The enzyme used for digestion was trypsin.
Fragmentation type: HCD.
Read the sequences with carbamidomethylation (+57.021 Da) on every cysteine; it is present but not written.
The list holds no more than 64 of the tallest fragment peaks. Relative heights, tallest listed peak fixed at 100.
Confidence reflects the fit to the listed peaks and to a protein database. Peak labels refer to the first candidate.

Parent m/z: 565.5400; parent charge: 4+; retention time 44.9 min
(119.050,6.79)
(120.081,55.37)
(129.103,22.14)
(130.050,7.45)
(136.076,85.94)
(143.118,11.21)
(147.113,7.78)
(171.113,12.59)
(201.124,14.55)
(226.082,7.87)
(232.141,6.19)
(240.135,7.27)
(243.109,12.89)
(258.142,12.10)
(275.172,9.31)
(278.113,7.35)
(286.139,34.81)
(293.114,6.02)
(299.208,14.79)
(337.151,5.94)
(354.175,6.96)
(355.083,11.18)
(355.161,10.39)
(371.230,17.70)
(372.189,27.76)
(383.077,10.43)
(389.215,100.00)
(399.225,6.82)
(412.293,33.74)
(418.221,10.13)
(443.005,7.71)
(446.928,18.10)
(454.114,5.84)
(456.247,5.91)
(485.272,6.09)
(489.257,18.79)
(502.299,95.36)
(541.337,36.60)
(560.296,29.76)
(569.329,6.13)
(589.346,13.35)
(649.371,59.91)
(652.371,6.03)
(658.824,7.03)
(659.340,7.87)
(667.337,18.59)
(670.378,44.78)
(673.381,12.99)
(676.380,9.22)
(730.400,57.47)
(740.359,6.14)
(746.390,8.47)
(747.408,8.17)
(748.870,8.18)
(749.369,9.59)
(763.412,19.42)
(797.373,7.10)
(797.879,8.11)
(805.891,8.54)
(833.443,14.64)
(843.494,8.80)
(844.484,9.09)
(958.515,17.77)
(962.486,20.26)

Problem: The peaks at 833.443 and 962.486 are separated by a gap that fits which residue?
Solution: With a residue mass of 129.043, glutamate (E) matches the gap of 129.043.

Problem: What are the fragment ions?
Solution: 147.113 [y_1 +K], 275.172 [y_2 +Q], 389.215 [y_3 +N], 502.299 [y_4 +L], 649.371 [y_5 +F], 763.412 [y_6 +N], 299.208 [b_3 +KGI], 412.293 [b_4 +L], 541.337 [b_5 +E], 670.378 [b_6 +E], 833.443 [b_7 +Y], 962.486 [b_8 +E], 667.337 [b_11 2+ +KEN], 748.870 [b_12 2+ +Y], 805.891 [b_13 2+ +N], 129.103 [y_1-H2O], 258.142 [y_2-NH3], 372.189 [y_3-NH3], 485.272 [y_4-NH3], 746.390 [y_6-NH3], 652.371 [b_6-H2O], 658.824 [b_11-NH3 2+], 740.359 [b_12-NH3 2+], 797.373 [b_13-NH3 2+], 143.118 [internal-GI-CO], 171.113 [internal-GI], 243.109 [internal-NQ], 278.113 [internal-NY], 293.114 [internal-EY], 120.081 [immonium F], 136.076 [immonium Y], 749.369 [b_12 2+ M+1], 797.879 [b_13-NH3 2+ M+1]

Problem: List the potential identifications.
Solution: KGILEEYEKENYNFLNQK 0.99

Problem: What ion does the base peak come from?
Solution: m/z 389.215 corresponds to y_3, i.e. the last 3 residues (NQK), charge 1+.

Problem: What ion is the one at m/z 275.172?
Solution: The ion observed at m/z 275.172 is y_2. It represents the last 2 residues (QK), charge 1+.

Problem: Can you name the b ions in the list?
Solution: b3, b4, b5, b6, b7, b8, b11, b12 and b13.

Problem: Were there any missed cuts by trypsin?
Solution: Number missed: 2, directly after K1 and K9.